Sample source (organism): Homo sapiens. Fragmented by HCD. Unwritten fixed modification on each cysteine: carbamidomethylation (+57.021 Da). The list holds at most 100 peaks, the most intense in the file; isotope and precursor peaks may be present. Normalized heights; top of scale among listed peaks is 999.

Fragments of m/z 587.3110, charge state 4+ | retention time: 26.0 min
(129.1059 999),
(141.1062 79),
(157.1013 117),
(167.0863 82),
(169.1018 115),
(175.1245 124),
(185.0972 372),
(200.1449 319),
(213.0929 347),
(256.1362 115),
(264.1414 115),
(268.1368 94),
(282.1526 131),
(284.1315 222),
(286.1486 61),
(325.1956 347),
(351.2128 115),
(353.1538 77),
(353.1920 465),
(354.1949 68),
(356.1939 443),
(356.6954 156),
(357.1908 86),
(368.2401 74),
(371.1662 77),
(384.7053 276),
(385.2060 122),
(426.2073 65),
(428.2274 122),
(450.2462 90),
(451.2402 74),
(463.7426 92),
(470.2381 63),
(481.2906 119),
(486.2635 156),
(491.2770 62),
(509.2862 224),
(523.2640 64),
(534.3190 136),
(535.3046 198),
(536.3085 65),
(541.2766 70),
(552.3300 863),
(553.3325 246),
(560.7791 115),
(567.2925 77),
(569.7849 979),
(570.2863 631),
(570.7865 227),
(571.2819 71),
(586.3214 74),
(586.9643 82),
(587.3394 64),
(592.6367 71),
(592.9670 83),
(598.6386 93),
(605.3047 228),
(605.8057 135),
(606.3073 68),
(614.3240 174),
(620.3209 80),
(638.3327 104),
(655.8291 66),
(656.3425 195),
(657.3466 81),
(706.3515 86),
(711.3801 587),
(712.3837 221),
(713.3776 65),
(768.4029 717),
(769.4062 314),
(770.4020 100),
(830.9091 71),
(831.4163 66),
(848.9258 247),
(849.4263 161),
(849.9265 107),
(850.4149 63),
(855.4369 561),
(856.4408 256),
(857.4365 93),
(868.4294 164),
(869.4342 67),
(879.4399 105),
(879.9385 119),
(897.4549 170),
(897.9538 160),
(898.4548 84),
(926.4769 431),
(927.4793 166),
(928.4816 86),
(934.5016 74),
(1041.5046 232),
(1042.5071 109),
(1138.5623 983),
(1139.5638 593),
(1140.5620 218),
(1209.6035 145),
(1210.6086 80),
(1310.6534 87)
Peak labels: y13 2+ at 656.3425, b10 at 934.5016
Assignment: AKPSPAPPSTTTAPDASGPQKRSP
Conf.: about even